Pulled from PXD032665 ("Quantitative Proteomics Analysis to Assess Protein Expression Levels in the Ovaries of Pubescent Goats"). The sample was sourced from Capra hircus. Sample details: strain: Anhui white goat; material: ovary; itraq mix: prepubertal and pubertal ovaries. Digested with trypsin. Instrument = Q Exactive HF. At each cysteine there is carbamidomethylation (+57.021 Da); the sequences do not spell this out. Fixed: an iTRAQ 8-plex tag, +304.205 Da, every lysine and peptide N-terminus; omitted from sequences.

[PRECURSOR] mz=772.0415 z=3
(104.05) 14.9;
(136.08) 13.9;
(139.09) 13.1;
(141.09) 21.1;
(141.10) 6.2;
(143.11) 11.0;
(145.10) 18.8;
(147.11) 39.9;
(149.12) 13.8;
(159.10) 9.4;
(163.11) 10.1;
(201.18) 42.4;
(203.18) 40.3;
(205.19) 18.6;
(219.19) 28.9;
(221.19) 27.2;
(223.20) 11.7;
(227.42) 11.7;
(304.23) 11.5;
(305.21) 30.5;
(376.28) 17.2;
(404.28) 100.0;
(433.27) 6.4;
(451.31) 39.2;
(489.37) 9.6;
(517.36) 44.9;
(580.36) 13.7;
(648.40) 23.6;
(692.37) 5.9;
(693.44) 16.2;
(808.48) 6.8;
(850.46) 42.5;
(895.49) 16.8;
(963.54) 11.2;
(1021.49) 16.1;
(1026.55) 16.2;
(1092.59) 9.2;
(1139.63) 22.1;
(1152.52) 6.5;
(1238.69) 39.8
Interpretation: QMQEAEMMYQTGMK
Assignment confidence: probable
Other candidates: none in contention
Elemental formula: C83[13C]14H160N24[15N]2O30S4
Monoisotopic mass: 2313.1087 Da
Error: -2.6 ppm
Explained intensity: 20%
Backbone bonds with an ion: 5 of 13
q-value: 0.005
Neutral mass: 2313.103 Da
Ion assignments:
(104.05) 14.9 [Imm-M];
(136.08) 13.9 [Imm-Y];
(139.09) 13.1 [unassigned];
(141.09) 21.1 [unassigned];
(141.10) 6.2 [unassigned];
(143.11) 11.0 [unassigned];
(145.10) 18.8 [unassigned];
(147.11) 39.9 [unassigned];
(149.12) 13.8 [unassigned];
(159.10) 9.4 [unassigned];
(163.11) 10.1 [unassigned];
(201.18) 42.4 [unassigned];
(203.18) 40.3 [unassigned];
(205.19) 18.6 [unassigned];
(219.19) 28.9 [unassigned];
(221.19) 27.2 [unassigned];
(223.20) 11.7 [unassigned];
(227.42) 11.7 [unassigned];
(304.23) 11.5 [unassigned];
(305.21) 30.5 [whole tag];
(376.28) 17.2 [unassigned];
(404.28) 100.0 [unassigned];
(433.27) 6.4 [b_1];
(451.31) 39.2 [y_1];
(489.37) 9.6 [unassigned];
(517.36) 44.9 [unassigned];
(580.36) 13.7 [unassigned];
(648.40) 23.6 [unassigned];
(692.37) 5.9 [b_3];
(693.44) 16.2 [unassigned];
(808.48) 6.8 [unassigned];
(850.46) 42.5 [y_5-H2O];
(895.49) 16.8 [unassigned];
(963.54) 11.2 [unassigned];
(1021.49) 16.1 [b_6];
(1026.55) 16.2 [unassigned];
(1092.59) 9.2 [unassigned];
(1139.63) 22.1 [unassigned];
(1152.52) 6.5 [b_7];
(1238.69) 39.8 [unassigned]
Apparently also in the isolation window: VLMSDIEK (2+, m/z 771.95): 517.36 = b_2 | 580.36 = y_2 | 648.40 = b_3 | 693.44 = y_3 | 895.49 = y_5 | 963.54 = b_6 | 1092.59 = b_7 | 1139.63 = y_7